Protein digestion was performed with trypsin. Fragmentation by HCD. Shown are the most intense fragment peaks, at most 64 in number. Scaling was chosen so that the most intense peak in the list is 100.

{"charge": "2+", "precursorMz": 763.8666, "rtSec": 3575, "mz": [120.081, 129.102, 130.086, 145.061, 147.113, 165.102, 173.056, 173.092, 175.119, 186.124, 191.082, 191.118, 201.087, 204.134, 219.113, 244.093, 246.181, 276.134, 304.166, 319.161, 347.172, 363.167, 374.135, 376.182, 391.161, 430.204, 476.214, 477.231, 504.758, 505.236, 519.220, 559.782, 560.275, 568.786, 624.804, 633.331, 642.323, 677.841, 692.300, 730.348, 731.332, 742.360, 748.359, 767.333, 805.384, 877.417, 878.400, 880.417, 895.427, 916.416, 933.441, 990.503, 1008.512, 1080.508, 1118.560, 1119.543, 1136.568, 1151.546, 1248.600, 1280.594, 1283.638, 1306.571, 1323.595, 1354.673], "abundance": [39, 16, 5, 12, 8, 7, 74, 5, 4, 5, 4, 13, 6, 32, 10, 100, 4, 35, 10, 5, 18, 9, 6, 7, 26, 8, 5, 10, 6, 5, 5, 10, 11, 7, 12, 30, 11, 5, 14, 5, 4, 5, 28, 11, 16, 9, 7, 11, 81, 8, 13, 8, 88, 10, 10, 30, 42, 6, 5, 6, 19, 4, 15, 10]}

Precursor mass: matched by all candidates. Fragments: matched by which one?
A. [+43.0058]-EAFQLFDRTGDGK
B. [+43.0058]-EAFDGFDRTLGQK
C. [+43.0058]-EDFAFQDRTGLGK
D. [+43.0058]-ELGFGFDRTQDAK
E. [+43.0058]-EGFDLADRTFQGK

(A)
The counts of b and y ions that match are 22 for A, 10 for B, 6 for C, 4 for D and 6 for E.

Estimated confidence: 99%
Peak annotations: 244.093 [b2] | 1008.512 [y9] | 895.427 [y8] | 173.056 [b1] | 1136.568 [y10] | 120.081 [immonium F] | 276.134 [int FQ] | 204.134 [y2] | 1119.543 [y10-NH3] | 633.331 [y6] | 748.359 [y7] | 391.161 [b3] | 1283.638 [y11] | 347.172 [int AFQ] | 129.102 [y1-H2O] | 1323.595 [b11] | 191.118 [int AF-CO] | 145.061 [a1] | 560.275 [y10-NH3^2+] | 642.323 [y11^2+] | 1118.560 [y10-H2O] | 559.782 [y10-H2O^2+] | 1354.673 [y12] | 219.113 [int AF] | 477.231 [y5] | 363.167 [a3] | 877.417 [y8-H2O] | 990.503 [y9-H2O] | 430.204 [int DRTG] | 147.113 [y1] | 568.786 [y10^2+] | 878.400 [y8-NH3] | 376.182 [y4] | 504.758 [y9^2+] | 1151.546 [b9] | 130.086 [y1-NH3] | 730.348 [y7-H2O] | 677.841 [y12^2+] | 186.124 [y2-H2O] | 519.220 [b4] | 319.161 [y3] | 731.332 [y7-NH3] | 1306.571 [b11-NH3]